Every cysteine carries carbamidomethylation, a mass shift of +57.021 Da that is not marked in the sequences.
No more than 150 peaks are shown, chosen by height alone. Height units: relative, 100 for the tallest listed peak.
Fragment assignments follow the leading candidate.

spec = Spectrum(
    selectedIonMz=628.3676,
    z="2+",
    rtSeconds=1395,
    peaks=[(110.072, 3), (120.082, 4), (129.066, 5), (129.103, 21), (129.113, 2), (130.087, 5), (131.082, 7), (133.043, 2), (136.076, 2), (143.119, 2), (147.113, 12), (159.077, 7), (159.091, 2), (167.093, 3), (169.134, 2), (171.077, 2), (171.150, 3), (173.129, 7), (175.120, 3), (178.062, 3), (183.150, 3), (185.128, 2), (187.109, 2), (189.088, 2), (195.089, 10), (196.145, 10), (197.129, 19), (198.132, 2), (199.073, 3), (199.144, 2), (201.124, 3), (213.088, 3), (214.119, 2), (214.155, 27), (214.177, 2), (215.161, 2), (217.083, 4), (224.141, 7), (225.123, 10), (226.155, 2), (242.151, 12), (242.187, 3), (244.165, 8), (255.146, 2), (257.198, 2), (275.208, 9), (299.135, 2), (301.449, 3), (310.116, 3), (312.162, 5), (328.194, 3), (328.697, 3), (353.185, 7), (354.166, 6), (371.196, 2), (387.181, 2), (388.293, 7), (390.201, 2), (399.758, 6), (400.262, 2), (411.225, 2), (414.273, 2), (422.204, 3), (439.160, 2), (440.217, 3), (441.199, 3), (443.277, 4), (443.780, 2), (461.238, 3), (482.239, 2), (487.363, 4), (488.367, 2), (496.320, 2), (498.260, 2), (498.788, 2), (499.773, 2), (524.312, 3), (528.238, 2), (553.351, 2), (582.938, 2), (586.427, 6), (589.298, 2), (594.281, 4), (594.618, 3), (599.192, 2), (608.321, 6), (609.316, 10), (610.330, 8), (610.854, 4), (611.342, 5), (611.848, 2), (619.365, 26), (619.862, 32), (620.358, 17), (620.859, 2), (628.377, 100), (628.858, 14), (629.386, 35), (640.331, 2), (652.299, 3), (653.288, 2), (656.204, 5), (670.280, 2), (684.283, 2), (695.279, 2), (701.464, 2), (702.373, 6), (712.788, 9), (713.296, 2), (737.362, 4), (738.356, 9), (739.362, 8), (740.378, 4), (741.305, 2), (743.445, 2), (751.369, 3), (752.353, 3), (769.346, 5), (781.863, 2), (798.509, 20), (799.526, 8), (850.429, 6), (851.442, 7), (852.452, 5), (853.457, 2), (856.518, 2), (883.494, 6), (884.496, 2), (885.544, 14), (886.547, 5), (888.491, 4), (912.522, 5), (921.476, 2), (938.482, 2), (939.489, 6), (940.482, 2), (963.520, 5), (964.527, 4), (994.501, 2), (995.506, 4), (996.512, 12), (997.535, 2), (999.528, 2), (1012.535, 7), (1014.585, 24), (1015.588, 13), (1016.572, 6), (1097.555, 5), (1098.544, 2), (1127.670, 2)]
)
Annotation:
147.11: y1
275.21: y2
388.29: y3
487.36: y4
586.43: y5
701.46: y6
798.51: y7
399.76: y7^2
885.54: y8
443.28: y8^2
1014.59: y9
1127.67: y10
242.15: b2
371.20: b3
129.10: y1-H2O
130.09: y1-NH3
257.20: y2-H2O
498.79: y9-H2O^2
224.14: b2-H2O
225.12: b2-NH3
353.19: b3-H2O
354.17: b3-NH3
440.22: b4-H2O
441.20: b4-NH3
652.30: b6-H2O
653.29: b6-NH3
751.37: b7-H2O
752.35: b7-NH3
850.43: b8-H2O
963.52: b9-H2O
214.16: a2
619.37: precursor-H2O^2
619.86: precursor-NH3^2
171.15: int VV-CO
189.09: int ES-CO
199.07: int ES-H2O
199.14: int VV
213.09: int PD
217.08: int ES
242.19: int LK
411.23: int PDVV
524.31: int PDVVL
215.16: a2 iso1
400.26: y7^2 iso1
443.78: y8^2 iso1
488.37: y4 iso1
620.36: precursor-NH3^2 iso1
620.86: precursor-NH3^2 iso2
886.55: y8 iso1
964.53: b9-H2O iso1
1015.59: y9 iso1
Likeliest peptide: QIESPDVVLKK [very high]
Modifications: none | Molecular formula: C56H98N14O18 | Calculated monoisotopic mass: 1254.7184 Da | Bond coverage: 10 of 10 | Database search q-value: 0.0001 | Protein: Apolipoprotein Bb, tandem duplicate 1 isoform X1 (apobb.1, A0A8M2B7H0) | Location: 3641-3651 | Order taken from the database: none

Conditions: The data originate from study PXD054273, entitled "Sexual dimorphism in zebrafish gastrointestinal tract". Sample species: Danio rerio. Sample details: material: gastrointestinal tract. The protein sample was treated with trypsin for digestion. MS instrument: Q Exactive HF | fragmentation: HCD.